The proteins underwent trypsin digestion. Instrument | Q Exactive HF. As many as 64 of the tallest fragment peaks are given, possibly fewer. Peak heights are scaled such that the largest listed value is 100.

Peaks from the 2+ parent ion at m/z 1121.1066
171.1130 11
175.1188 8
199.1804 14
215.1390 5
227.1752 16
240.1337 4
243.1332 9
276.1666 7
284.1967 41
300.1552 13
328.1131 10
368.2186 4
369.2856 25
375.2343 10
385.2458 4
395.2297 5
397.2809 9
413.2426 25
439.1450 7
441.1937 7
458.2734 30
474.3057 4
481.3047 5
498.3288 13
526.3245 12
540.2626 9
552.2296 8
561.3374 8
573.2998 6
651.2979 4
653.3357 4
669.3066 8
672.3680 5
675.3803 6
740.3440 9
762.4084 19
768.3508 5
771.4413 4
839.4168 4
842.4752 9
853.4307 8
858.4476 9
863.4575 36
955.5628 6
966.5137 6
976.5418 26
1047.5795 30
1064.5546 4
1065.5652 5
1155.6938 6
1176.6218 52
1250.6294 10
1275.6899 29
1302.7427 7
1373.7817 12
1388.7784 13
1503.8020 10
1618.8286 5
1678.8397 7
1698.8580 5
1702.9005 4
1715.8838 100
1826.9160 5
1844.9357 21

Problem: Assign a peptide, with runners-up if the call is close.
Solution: LLGIEPDDLVEALTSNSVVTR (prob. 99%)

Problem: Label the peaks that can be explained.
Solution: 171.1130 -> int. LG, 175.1188 -> y(1), 199.1804 -> a(2), 215.1390 -> int. LT, 227.1752 -> b(2), 243.1332 -> int. IE, 276.1666 -> y(2), 284.1967 -> b(3), 300.1552 -> int. GIE, 328.1131 -> int. PDD, 369.2856 -> a(4), 375.2343 -> y(3), 397.2809 -> b(4), 413.2426 -> int. LGIE, 474.3057 -> y(4), 498.3288 -> a(5), 526.3245 -> b(5), 540.2626 -> int. PDDLV, 561.3374 -> y(5), 669.3066 -> int. PDDLVE, 675.3803 -> y(6), 762.4084 -> y(7), 853.4307 -> b(8), 858.4476 -> y(16)^2, 863.4575 -> y(8), 966.5137 -> b(9), 976.5418 -> y(9), 1047.5795 -> y(10), 1064.5546 -> y(20)^2, 1176.6218 -> y(11), 1275.6899 -> y(12), 1388.7784 -> y(13), 1503.8020 -> y(14), 1618.8286 -> y(15), 1698.8580 -> y(16)-17, 1715.8838 -> y(16), 1826.9160 -> y(17)-18, 1844.9357 -> y(17)